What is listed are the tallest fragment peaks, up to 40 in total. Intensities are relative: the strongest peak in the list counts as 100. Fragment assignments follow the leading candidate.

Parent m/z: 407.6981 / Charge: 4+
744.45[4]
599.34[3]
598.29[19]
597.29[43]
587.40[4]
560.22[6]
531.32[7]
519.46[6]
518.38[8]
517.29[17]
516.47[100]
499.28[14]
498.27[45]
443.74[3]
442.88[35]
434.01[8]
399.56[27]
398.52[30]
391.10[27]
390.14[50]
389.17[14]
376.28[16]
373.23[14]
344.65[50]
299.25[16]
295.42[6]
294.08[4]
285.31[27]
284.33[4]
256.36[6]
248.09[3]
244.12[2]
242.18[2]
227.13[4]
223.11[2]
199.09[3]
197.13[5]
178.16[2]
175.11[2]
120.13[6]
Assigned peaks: {"y2 +FK": 294.08, "y4 +GF": 498.27, "b4": 389.17, "a2": 175.11, "imm F": 120.13}
Proposed peptides: {"SDVSQNQNVASGFFK": "25%", "[+57.0215]-NYNLSKYPDDVSR": "20%", "NYNLSK[+57.0215]YPDDVSR": "10%"}
Neutral mass: 1626.763 Da

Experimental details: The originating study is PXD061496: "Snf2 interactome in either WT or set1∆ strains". Sample origin: Saccharomyces cerevisiae. Conditions of this sample: material: Snf2-GFP affinity purification; extract: GFP nanobody pull-down, in-gel trypsin digest. Protease for the digest: trypsin. Run on Orbitrap Fusion. Expect fragment mass errors of up to 0.5 m/z.